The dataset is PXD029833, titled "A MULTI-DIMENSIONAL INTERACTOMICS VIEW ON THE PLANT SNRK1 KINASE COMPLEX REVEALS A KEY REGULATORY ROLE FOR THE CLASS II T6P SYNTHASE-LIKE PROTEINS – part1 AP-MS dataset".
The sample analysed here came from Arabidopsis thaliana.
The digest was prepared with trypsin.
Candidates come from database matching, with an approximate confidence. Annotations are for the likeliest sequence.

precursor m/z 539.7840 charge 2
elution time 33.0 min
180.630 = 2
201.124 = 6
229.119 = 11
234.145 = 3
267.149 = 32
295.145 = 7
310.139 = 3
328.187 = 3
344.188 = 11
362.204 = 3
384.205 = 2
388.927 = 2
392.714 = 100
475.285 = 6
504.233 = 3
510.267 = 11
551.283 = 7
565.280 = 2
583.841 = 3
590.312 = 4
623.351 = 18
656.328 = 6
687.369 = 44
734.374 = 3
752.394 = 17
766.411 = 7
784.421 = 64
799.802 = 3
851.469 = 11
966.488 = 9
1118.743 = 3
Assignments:
392.714,y7^2+
784.421,y7
687.369,y6
267.149,a2
229.119,int DL
344.188,y6^2+
551.283,int PPDLQ
766.411,y7-H2O
295.145,b2
475.285,y4
201.124,int DL-CO
590.312,y5
234.145,y2
362.204,y3
310.139,int PPD
384.205,y7-NH3^2+
Top hit: FFPPDLQSK (near certain, 99%)
Modifications: none
Formula: C52H75N11O14
Calculated monoisotopic mass: 1077.5495 Da
Matched intensity: 77%
Bonds covered: 6 of 8
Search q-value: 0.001
Protein: Probable alpha,alpha-trehalose-phosphate synthase [UDP-forming] 7 (TPS7, Q9LMI0)
Residues: 134-142
Species: Arabidopsis thaliana
Peptide ends: one end was not made by the enzyme